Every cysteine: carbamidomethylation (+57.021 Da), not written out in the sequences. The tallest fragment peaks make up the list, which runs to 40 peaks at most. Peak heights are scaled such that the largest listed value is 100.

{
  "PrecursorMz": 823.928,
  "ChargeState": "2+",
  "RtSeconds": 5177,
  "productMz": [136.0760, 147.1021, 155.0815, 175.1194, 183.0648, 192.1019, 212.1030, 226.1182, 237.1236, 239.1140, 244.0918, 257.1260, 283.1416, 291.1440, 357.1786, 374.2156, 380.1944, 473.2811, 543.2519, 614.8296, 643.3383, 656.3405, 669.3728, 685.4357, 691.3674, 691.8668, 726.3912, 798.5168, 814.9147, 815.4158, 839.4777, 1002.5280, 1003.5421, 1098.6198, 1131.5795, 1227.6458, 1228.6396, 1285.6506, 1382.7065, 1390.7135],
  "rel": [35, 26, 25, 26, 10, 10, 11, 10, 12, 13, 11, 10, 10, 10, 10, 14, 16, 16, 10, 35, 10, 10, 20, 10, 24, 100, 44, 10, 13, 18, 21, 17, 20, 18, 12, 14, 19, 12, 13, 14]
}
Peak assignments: 136.0760 = immonium Y, 175.1194 = y1, 239.1140 = b2-18, 257.1260 = b2, 357.1786 = int(NEI), 374.2156 = y3, 473.2811 = y4, 685.4357 = y6, 798.5168 = y7, 814.9147 = p-18(2+), 815.4158 = p-17(2+), 1098.6198 = y10, 1227.6458 = y11, 1228.6396 = y11 13C, 1390.7135 = y12
Interpretation: QQYEGNEILVVAQR (confidence 0.99)
Modified residues: none
Chemical formula: C71H115N21O24
Cleavages seen: 8 of 13
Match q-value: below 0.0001

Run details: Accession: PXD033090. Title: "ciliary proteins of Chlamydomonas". Taxonomy: Chlamydomonas reinhardtii. Conditions of this sample: strain: 21gr (CC-1690, mt+); genotype: wild type; material: cilia. The proteins had been digested by trypsin. Fragment spectra were generated by HCD and measured on Q Exactive HF.